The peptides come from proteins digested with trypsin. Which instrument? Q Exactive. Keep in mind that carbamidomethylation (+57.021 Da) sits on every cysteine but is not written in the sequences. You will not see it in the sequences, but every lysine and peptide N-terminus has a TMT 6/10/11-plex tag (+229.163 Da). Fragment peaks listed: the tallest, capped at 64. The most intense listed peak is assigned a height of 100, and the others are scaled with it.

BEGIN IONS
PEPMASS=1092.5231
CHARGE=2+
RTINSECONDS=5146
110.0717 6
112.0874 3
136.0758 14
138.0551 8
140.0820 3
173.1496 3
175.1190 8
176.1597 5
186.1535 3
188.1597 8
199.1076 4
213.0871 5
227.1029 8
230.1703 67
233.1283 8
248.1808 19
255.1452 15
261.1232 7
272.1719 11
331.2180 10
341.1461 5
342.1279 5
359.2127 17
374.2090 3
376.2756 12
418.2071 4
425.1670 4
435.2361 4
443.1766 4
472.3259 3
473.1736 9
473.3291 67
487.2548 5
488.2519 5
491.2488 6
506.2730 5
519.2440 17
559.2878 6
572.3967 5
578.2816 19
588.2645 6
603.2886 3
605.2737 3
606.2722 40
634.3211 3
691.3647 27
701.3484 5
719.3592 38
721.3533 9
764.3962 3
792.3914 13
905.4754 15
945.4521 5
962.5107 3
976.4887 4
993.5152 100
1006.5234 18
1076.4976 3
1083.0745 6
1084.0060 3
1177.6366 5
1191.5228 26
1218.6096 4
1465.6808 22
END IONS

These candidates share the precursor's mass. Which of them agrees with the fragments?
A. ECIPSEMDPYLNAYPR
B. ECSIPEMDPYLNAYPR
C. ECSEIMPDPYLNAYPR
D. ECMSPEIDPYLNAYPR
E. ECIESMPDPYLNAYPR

Choice B, ECSIPEMDPYLNAYPR. Number of matched b and y ions: 10 for A, 13 for B, 10 for C, 9 for D and 9 for E.

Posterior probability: 99%
Peak labels:
- y(1), 175.12
- y(2), 272.17
- y(3), 435.24
- y(4), 506.27
- y(8), 993.52
- y(12), 1465.68
- b(1), 359.21
- b(2), 519.24
- b(3), 606.27
- b(4), 719.36
- b(6), 945.45
- b(7), 1076.50
- b(8), 1191.52
- y(2)-NH3, 255.15
- y(3)-NH3, 418.21
- y(5)-NH3, 603.29
- y(8)-NH3, 976.49
- b(3)-H2O, 588.26
- b(4)-H2O, 701.35
- a(1), 331.22
- a(2), 491.25
- a(3), 578.28
- a(4), 691.36
- precursor-NH3 2+, 1084.01
- PE-CO internal, 199.11
- DP internal, 213.09
- PE internal, 227.10
- PY-CO internal, 233.13
- PY internal, 261.12
- PYL internal, 374.21
- PEMD internal, 473.17
- PYLN internal, 488.25
- PYLNA internal, 559.29
- Imm-R-NH3, 112.09
- Imm-Y, 136.08
- tag ion, 230.17